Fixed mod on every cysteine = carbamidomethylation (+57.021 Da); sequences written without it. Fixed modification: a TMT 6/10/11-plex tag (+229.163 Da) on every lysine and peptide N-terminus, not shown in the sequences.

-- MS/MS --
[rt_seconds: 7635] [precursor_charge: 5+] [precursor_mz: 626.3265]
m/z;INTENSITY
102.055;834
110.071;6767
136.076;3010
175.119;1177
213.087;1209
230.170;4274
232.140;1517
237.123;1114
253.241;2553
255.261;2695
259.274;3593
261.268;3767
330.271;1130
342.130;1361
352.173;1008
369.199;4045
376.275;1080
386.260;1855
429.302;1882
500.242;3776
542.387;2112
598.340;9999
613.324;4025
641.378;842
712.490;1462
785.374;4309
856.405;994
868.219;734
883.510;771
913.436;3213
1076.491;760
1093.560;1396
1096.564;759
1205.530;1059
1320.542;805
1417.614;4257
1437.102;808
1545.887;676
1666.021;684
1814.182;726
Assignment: VGPDHTYGILAKPDEYGAGDLMHGR
Conf.: very high
PTMs: only the fixed ones
Bond coverage: 13 of 24
Neutral mass: 3126.596 Da
Marked peaks: 598.340 is b4, 110.071 is imm. H, 785.374 is y7, 230.170 is tag ion, 1417.614 is y13, 369.199 is y3, 613.324 is y5, 500.242 is y4, 913.436 is y9, 136.076 is imm. Y, 542.387 is internal-LAK, 429.302 is internal-AK, 386.260 is b2, 232.140 is y2, 342.130 is internal-PDE, 213.087 is internal-PD, 175.119 is y1, 1205.530 is y11, 352.173 is y3-NH3, 856.405 is y8, 641.378 is internal-AKPD, 102.055 is imm. E, 1076.491 is y10

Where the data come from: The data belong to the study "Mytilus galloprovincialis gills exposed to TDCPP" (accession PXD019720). The sample was obtained from Mytilus galloprovincialis. Experimental condition: run type: fraction series; material: gills; mixed conditions: control, solvent control (acetone) and TDCPP 10 µg/L at 7 and 28 days; extract: high pH reversed-phase peptide fraction; fraction: fraction 4. The sample was digested using trypsin. Run on LTQ Orbitrap Elite.